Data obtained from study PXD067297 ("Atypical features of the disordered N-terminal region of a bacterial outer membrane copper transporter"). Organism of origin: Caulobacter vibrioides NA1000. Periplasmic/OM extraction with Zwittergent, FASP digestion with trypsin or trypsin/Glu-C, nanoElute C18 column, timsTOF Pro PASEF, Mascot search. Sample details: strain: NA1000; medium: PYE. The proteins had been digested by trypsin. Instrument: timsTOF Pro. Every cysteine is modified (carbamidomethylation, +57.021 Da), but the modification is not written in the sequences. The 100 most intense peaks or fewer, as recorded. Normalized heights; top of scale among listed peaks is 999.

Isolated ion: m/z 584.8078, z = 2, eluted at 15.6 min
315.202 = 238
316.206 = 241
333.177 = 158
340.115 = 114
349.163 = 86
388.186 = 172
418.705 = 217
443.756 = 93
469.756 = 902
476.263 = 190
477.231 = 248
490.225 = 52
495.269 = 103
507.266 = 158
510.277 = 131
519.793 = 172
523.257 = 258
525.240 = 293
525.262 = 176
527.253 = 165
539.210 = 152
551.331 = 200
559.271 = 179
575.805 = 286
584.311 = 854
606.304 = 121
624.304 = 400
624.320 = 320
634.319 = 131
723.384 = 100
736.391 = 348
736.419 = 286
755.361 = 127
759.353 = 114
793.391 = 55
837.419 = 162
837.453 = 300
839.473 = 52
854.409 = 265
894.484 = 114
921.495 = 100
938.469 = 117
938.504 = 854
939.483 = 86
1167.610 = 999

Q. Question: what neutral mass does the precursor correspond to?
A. First m/z − 1.00728, then × 2: 1167.601 Da.

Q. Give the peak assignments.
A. 315.202 [y3 +PAK]; 551.331 [y5 +HV]; 736.419 [y7 +GQ]; 837.453 [y8 +T]; 938.504 [y9 +T]; 469.756 [y9^2]; 490.225 [b5]; 755.361 [b7 +QH]; 854.409 [b8 +V]; 921.495 [y9-NH3]; 510.277 [y10-H2O^2]; 418.705 [b8-H2O^2]; 575.805 [precursor-H2O^2]

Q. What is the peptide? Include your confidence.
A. MVTTGQHVPAK
Match confidence: very high

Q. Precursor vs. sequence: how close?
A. Calculated m/z 584.8108 implies an error of -5.1 ppm.

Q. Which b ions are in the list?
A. b5, b7 and b8.

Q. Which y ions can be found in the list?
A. y3, y5, y7, y8 and y9.